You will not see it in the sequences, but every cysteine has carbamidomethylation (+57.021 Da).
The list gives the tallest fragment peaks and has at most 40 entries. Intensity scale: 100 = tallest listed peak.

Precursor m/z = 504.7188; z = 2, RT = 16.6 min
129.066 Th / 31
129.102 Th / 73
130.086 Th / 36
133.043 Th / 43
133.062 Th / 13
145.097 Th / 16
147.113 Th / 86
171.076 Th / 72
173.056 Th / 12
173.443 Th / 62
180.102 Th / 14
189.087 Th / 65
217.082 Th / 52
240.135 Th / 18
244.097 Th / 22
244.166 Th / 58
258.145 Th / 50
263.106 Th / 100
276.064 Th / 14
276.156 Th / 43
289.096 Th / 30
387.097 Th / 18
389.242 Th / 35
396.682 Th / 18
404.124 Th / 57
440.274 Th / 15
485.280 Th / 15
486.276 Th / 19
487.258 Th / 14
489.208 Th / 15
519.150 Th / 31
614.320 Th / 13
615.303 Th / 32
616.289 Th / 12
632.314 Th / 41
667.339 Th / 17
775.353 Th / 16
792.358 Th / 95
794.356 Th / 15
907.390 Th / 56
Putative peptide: TDCQDIEK
Confidence in the match: 99%
Chemical formula: C39H65N11O18S
Organism: Fusobacterium nucleatum
Precursor neutral mass: 1007.423 Da
Order taken from the database: C3-D5
Fragment matches: 129.102 (y1-H2O) | 130.086 (y1-NH3) | 133.043 (immonium C(cam)) | 147.113 (y1) | 189.087 (a2) | 217.082 (b2) | 258.145 (y2-H2O) | 276.064 (DC internal) | 276.156 (y2) | 289.096 (CQ internal) | 389.242 (y3) | 396.682 (y6++) | 404.124 (DCQ internal) | 519.150 (DCQD internal) | 614.320 (y5-H2O) | 615.303 (y5-NH3) | 792.358 (y6) | 907.390 (y7)

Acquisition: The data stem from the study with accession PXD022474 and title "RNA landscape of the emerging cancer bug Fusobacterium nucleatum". Taxonomy: Fusobacterium nucleatum subsp. nucleatum ATCC 23726. Experimental condition: strain: ATCC 23726. The proteins had been digested by trypsin. The fragmentation method was HCD, and the measurements were made on Orbitrap Fusion.